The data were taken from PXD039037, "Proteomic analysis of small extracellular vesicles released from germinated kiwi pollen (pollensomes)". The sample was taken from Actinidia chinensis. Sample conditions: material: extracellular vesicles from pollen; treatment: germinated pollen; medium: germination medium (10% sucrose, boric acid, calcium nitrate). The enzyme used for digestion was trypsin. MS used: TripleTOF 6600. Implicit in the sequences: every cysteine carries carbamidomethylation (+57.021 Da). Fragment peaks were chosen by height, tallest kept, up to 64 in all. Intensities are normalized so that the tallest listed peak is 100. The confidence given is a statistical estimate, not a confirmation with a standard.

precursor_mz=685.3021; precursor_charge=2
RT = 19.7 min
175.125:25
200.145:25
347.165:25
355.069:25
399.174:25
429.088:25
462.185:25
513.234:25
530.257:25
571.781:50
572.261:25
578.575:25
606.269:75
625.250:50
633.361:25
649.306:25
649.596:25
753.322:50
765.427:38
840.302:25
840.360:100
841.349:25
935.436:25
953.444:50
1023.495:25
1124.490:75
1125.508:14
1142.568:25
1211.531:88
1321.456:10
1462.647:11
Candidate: SASGNLSQYDGDR [high, 99%]
Formula: C54H84N18O24; Monoisotopic mass: 1368.5906 Da; Error: -0.7 ppm; Intensity explained: 54%; Backbone bonds with an ion: 7 of 12; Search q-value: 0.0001; Source protein: Protein disulfide-isomerase (CEY00_Acc24384, A0A2R6Q1Z3); Protein's organism: Actinidia chinensis; Observed mass: 1368.590 Da; Order not fixed by the main ion series: S1-A2, G4-N5, Y9-D10, G11-R13
Marked peaks:
175.125:25 [?]
200.145:25 [?]
347.165:25 [y3]
355.069:25 [?]
399.174:25 [?]
429.088:25 [?]
462.185:25 [?]
513.234:25 [b6-NH3]
530.257:25 [b6]
571.781:50 [?]
572.261:25 [?]
578.575:25 [?]
606.269:75 [y11^2]
625.250:50 [y5]
633.361:25 [?]
649.306:25 [?]
649.596:25 [?]
753.322:50 [y6]
765.427:38 [?]
840.302:25 [?]
840.360:100 [y7]
841.349:25 [?]
935.436:25 [y8-H2O]
953.444:50 [y8]
1023.495:25 [?]
1124.490:75 [y10]
1125.508:14 [?]
1142.568:25 [?]
1211.531:88 [y11]
1321.456:10 [?]
1462.647:11 [?]